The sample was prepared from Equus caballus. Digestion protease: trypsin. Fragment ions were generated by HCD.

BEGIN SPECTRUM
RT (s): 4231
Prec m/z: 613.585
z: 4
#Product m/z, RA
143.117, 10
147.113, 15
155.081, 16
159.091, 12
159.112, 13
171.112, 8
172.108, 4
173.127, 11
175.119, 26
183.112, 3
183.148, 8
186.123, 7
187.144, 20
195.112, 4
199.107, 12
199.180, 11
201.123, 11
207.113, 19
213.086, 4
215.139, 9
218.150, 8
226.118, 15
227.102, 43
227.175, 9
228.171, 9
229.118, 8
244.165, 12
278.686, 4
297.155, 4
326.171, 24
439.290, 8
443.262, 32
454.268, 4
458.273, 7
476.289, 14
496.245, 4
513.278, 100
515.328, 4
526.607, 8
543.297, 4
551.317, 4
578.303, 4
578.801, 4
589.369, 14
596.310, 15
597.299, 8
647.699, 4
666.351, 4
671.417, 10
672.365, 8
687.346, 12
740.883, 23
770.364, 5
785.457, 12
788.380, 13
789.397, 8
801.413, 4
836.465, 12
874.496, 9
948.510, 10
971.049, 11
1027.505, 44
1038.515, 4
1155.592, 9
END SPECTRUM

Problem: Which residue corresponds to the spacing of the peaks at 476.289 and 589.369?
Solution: The gap comes to 113.080. The residue that fits is leucine or isoleucine (L/I), residue mass 113.084.

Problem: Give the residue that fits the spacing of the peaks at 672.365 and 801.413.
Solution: The separation is 129.048, consistent with glutamate (E) at residue mass 129.043.

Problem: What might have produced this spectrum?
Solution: SFKLLVEGPPEVKPEETQPQAK
Confidence: 99%
Also possible: none close

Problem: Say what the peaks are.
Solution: y9 (1027.505) | y4 (443.262) | int(PEV) (326.171) | y13²⁺ (740.883) | a2 (207.113) | y1 (147.113) | b4 (476.289) | b5 (589.369) | y2-NH3 (201.123) | b6-NH3 (671.417) | b8 (874.496) | y10 (1155.592) | y14³⁺ (526.607) | y6 (672.365) | y14²⁺ (789.397) | y2 (218.150) | b4-H2O (458.273) | y7 (801.413) | int(PEVK) (454.268) | y10²⁺ isotope (578.801) | int(PQA) (297.155) | y10²⁺ (578.303) | int(PPEVK) (551.317)

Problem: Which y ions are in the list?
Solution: y1, y2, y4, y6, y7, y9, y10, y13 and y14.